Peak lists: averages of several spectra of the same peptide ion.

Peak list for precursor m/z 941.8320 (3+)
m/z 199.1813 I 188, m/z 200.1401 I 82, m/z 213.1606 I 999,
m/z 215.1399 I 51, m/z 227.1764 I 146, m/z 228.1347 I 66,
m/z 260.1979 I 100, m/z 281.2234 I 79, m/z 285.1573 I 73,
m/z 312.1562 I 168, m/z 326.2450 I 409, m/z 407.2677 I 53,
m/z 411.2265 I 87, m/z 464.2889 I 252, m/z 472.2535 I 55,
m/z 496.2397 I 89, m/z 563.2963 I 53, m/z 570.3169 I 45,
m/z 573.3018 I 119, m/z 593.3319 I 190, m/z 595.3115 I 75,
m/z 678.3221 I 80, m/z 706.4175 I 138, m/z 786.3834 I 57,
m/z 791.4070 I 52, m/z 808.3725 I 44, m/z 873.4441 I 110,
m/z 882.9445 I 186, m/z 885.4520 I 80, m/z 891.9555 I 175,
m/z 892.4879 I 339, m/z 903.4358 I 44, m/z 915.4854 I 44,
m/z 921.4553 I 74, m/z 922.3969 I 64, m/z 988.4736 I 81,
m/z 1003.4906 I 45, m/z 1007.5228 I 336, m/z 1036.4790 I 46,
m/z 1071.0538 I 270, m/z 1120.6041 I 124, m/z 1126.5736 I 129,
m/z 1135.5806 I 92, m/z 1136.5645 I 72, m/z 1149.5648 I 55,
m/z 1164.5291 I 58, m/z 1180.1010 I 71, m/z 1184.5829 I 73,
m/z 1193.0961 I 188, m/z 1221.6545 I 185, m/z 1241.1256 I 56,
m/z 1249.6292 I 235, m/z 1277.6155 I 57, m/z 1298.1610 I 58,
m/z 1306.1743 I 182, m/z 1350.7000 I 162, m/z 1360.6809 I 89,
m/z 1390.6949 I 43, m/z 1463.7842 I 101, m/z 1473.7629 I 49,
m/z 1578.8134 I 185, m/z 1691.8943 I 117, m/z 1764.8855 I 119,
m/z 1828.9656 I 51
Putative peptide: VLLLDEPTNHLDIETIDWLEGFLK
ID confidence: secure
Formula: C131H203N29O40
Intensity explained: 67%
Backbone bonds with an ion: 19 of 23
Protein: ATP-binding protein Uup (uup, P43672)
Position in protein: 177-200
Species: Escherichia coli
Stretches of unproven order: V1-L2, P7-N9, L23-K24
Peaks accounted for:
int(LL-CO): 199.1813
b2: 213.1606
int(TI): 215.1399
int(LL): 227.1764
y2: 260.1979
b3: 326.2450
y3: 407.2677
y4: 464.2889
int(PTNHL): 563.2963
y5: 593.3319
int(PTNHLD): 678.3221
y6: 706.4175
y7: 892.4879
y8: 1007.5228
y18++: 1071.0538
y9: 1120.6041
y19-H2O++: 1126.5736
y19++: 1135.5806
y20-NH3++: 1184.5829
y20++: 1193.0961
y10: 1221.6545
y21-NH3++: 1241.1256
y21++: 1249.6292
y22++: 1306.1743
y11: 1350.7000
y12: 1463.7842
y13: 1578.8134
y14: 1691.8943
y15: 1828.9656

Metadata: Sample species: Escherichia coli. Fragmentation: HCD.